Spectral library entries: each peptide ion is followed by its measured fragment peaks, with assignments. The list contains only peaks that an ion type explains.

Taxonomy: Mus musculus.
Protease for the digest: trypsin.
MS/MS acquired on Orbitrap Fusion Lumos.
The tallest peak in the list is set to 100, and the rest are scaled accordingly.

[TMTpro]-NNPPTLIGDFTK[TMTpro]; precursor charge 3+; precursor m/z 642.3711
(533.30,100) (b2);(451.32,40) (y1)
(810.44,38) (b5-H2O);(552.37,37) (y2)
(828.45,27) (b5);(871.48,26) (y5)
(941.54,18) (b6);(699.44,15) (y3)
(278.15,14) (internal PPT-H2O);(120.08,14) (imm F)
(419.26,14) (b1);(305.21,11) (cleaved tag)
(923.52,10) (b6-H2O);(505.30,9) (a2)
(814.46,8) (y4);(630.35,8) (b3)
(516.27,6) (b2-NH3);(296.16,6) (internal PPT)
(913.54,5) (a6);(984.57,5) (y6)
(853.47,4) (y5-H2O);(800.46,4) (a5)
(286.14,4) (internal IGD);(727.41,3) (b4)
Reliability: very high

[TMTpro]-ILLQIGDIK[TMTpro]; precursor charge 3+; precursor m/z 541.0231
(531.38,100) (b2);(451.32,68) (y1)
(644.47,67) (b3);(772.52,57) (b4)
(418.30,44) (b1);(736.45,40) (y4)
(564.40,25) (y2);(679.43,13) (y3)
(390.30,10) (a1);(849.53,9) (y5)
(305.21,9) (cleaved tag);(1057.65,7) (b7)
(286.14,7) (internal IGD);(744.53,6) (a4)
(616.47,5) (a3);(242.15,5) (internal LQ)
(718.44,3) (y4-H2O);(503.39,3) (a2)
(214.15,2) (internal LQ-CO);(885.61,2) (b5)
(171.11,2) (internal IG);(1040.63,1) (b7-NH3)
(282.71,1) (y2 2+);(199.18,1) (internal LL-CO)
(227.18,1) (internal LL)
Reliability: very high

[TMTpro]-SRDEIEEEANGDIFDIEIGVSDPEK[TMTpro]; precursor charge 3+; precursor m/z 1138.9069
(1649.75,100) (b12);(677.41,77) (y3)
(2024.93,55) (b15);(451.32,25) (y1)
(1292.62,24) (b8);(1762.84,14) (b13)
(1632.73,11) (b12-NH3);(1163.58,11) (b7)
(879.47,11) (y5);(1035.56,11) (y7)
(1477.71,11) (b10);(1363.66,10) (b9)
(2267.05,10) (b17);(2007.91,10) (b15-NH3)
(580.36,9) (y2);(305.21,6) (cleaved tag)
(792.44,6) (y4);(1264.63,6) (a8)
(663.37,6) (b3);(816.37,5) (b12-H2O 2+)
(775.39,4) (b4-NH3);(339.21,4) (y3 2+)
(888.47,4) (b5-NH3);(1534.72,4) (b11)
(243.13,4) (internal EI);(201.12,3) (internal DI-CO)
(1034.54,3) (b6);(263.10,3) (internal FD)
(376.19,3) (internal DIF);(659.40,3) (y3-H2O)
(120.08,2) (imm F);(229.12,2) (internal DI)
(978.54,2) (y6);(905.49,2) (b5)
(396.71,2) (b4 2+);(955.45,2) (b14 2+)
(1335.67,2) (a9);(332.19,2) (b3 2+)
(227.10,2) (internal PE);(259.09,2) (internal EE)
(215.14,2) (internal EI-CO);(1017.51,2) (b6-NH3)
(213.09,2) (internal DP);(172.07,2) (internal NG)
(1125.52,2) (b17-NH3 2+);(1003.97,2) (b15-H2O 2+)
(1135.59,2) (a7);(244.13,2) (internal GVS)
(287.10,2) (internal NGD)
Reliability: very high